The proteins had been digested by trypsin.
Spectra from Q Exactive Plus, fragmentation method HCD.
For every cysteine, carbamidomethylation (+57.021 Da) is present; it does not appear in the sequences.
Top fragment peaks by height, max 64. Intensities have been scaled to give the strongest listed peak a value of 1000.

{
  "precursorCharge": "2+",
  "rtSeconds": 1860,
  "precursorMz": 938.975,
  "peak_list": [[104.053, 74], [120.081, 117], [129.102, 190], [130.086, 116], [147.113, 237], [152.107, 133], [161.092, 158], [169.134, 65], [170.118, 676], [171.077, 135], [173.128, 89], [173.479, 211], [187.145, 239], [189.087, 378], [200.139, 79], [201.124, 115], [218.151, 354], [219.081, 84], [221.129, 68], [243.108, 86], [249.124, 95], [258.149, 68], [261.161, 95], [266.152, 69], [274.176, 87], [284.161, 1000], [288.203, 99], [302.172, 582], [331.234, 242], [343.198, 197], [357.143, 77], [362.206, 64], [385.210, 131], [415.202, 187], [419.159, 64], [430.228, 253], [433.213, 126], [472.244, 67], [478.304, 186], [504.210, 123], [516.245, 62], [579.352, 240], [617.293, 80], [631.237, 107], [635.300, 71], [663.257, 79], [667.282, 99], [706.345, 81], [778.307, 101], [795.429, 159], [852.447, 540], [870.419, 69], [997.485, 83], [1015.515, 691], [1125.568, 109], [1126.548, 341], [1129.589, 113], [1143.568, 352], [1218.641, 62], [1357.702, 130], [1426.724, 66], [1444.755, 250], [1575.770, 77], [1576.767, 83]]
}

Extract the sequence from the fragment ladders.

The precursor ion (m/z 938.975, charge 2+) has a neutral mass of 1875.935 Da.

y ladder, read from the C-terminal end, beginning with water plus a proton (19.018):
y1 147.113: +128.095 = K
y2 218.151: +71.038 = A
y3 331.234: +113.083 = L/I
y4 478.304: +147.070 = F
y5 579.352: +101.048 = T
y7 795.429: +216.077 = a gap (could be D + T, or E + S, in either order)
y8 852.447: +57.018 = G
y9 1015.515: +163.068 = Y
y10 1143.568: +128.053 = Q
y 1357.702: +214.134 = a gap (could be L/I + T, in either order)
y 1575.770: +218.068 = a gap (could be A + M(+15.99), or M + S, in either order)
From the last y ion to the intact peptide (MH+): 301.17 = a stretch of undetermined residues

b ions in order from the N-terminus, measured from a proton (1.007):
b2 189.087: +188.080 = a gap (could be G + M, or S + T, in either order)
b3 302.172: +113.085 = L/I
b4 433.213: +131.041 = M

b 433.213 plus y 1357.702 differs from the neutral mass plus two protons by 87.04 = S

Combined: <188.080>LMS<214.134>QYG<216.077>TFLAK. These steps give only the mass of each gap. Mass does not tell L from I, so L stands for either.

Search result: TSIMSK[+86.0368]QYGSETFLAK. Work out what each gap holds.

The gap of 188.080 is TS, calculated 188.080.
The gap of 214.134 is K[+86.0368], calculated 214.132.
The gap of 216.077 is SE, calculated 216.075.
Peptide mass: 1875.929 Da (calculated).

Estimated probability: 0.90
Peak assignments:
104.05 Imm-M
120.08 Imm-F
129.10 y1-18
130.09 y1-17
147.11 y1
161.09 a2
171.08 b2-18
189.09 b2
200.14 y2-18
201.12 y2-17
218.15 y2
219.08 internal MS
221.13 internal TF-28
249.12 internal TF
261.16 internal FL
274.18 a3
284.16 b3-18
302.17 b3
331.23 y3
343.20 internal K[+86.0368]Q
362.21 internal TFL
415.20 b4-18
430.23 internal SK[+86.0368]Q
433.21 b4
478.30 y4
579.35 y5
795.43 y7
852.45 y8
1015.52 y9
1125.57 y10-18
1126.55 y10-17
1143.57 y10
1357.70 y11
1426.72 y12-18
1575.77 y13
1576.77 y13 M+1